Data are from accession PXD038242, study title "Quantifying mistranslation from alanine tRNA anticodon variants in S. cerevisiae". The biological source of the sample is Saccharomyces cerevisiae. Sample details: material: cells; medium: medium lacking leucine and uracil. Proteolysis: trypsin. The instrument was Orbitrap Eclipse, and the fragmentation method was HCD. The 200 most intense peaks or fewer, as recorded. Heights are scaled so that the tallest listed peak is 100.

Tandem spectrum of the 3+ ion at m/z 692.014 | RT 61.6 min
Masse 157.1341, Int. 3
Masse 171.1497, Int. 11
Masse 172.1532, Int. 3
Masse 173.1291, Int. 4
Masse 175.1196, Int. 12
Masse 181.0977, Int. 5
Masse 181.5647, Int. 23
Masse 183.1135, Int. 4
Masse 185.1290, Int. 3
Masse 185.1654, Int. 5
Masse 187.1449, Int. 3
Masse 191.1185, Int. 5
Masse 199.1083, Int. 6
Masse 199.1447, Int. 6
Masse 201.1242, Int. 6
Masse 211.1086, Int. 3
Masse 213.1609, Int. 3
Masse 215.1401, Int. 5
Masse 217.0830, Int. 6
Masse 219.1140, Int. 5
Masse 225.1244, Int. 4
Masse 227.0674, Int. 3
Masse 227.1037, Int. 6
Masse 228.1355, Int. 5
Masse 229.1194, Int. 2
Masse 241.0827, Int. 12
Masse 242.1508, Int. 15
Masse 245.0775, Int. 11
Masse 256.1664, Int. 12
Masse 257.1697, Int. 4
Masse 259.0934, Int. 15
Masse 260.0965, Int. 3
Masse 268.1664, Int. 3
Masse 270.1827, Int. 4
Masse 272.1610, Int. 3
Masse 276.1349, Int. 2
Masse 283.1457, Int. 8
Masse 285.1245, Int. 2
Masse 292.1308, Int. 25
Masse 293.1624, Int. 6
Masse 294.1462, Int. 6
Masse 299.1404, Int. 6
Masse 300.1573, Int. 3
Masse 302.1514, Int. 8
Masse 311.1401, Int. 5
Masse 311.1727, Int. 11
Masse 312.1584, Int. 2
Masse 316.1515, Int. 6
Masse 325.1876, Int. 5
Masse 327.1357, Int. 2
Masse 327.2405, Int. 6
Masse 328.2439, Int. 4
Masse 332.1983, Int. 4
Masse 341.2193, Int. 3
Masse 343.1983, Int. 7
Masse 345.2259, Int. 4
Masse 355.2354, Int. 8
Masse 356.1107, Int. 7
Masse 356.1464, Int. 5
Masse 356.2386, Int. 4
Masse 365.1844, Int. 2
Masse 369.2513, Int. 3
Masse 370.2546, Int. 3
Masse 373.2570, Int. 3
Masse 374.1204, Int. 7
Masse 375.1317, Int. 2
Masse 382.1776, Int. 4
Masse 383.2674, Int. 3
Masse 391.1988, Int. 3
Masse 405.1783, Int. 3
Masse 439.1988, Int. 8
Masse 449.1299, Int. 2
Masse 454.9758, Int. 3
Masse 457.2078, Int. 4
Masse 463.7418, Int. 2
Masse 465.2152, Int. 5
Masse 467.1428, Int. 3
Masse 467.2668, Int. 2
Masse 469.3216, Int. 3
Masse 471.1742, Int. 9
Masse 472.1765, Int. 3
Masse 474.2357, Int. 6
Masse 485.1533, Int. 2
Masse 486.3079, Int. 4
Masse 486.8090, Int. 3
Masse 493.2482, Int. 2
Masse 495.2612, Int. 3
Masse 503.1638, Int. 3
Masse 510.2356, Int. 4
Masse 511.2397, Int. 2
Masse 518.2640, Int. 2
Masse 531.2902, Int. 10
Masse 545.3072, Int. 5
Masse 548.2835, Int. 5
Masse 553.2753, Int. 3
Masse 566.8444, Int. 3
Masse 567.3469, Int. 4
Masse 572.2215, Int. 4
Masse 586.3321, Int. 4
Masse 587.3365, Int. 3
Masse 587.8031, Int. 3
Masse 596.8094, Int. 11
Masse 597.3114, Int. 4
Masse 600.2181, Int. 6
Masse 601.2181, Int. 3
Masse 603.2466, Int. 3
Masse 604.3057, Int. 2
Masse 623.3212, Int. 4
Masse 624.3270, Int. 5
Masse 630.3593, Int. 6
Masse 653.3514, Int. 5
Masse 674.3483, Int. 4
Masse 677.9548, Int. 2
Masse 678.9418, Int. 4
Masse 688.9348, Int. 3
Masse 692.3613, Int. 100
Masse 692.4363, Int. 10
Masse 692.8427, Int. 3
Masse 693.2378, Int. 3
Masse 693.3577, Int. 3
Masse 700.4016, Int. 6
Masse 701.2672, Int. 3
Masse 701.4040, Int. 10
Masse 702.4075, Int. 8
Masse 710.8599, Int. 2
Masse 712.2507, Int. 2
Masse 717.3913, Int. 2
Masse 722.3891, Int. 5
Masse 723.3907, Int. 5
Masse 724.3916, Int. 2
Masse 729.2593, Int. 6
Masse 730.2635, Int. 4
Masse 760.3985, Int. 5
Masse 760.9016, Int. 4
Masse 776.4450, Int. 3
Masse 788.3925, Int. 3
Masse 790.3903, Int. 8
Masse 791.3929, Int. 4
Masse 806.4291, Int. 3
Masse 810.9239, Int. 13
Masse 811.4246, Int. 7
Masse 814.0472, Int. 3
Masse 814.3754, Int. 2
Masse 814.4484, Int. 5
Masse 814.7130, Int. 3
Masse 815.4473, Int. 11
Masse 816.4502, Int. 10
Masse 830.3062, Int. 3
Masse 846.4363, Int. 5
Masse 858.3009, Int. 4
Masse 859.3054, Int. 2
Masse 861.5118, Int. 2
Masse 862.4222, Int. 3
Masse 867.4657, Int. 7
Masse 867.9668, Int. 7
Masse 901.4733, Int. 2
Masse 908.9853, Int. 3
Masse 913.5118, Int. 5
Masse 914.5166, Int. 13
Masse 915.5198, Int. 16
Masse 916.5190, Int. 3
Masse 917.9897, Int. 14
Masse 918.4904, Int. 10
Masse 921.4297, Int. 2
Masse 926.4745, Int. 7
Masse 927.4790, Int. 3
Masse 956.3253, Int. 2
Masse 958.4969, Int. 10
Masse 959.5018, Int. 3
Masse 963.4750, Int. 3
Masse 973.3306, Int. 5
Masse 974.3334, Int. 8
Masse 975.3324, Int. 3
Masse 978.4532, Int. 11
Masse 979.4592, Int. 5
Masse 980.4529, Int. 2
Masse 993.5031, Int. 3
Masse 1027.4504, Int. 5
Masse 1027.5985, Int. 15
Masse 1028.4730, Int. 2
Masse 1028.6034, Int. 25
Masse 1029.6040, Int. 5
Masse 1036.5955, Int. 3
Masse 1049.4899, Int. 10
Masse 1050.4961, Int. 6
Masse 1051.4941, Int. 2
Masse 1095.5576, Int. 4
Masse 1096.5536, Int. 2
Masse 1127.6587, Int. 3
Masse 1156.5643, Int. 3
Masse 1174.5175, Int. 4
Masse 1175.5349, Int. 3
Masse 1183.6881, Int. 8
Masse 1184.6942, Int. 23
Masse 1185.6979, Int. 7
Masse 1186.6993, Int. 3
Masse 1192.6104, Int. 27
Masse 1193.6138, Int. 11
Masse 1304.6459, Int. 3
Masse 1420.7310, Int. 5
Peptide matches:
1) VIK[+42.0106]GWDQGVAGMC[+57.0215]VGEK[+42.0106]R (40%)
Precursor neutral mass: 2073.020 Da
Explained peaks:
ion	m/z
y(1)	175.1196
a(2)	185.1654
b(2)	213.1609
y(2)	345.2259
b(3)	383.2674
b(8) 2+	463.7418
y(4)	531.2902
y(5)	630.3593
b(6)-H2O	723.3907
b(6)-H2O isotope	724.3916
y(6)	790.3903
y(6) isotope	791.3929
y(7)	921.4297
b(8)	926.4745
b(8) isotope	927.4790
y(8)	978.4532
y(8) isotope	979.4592
y(9)	1049.4899
y(9) isotope	1050.4961
y(9) 2nd isotope	1051.4941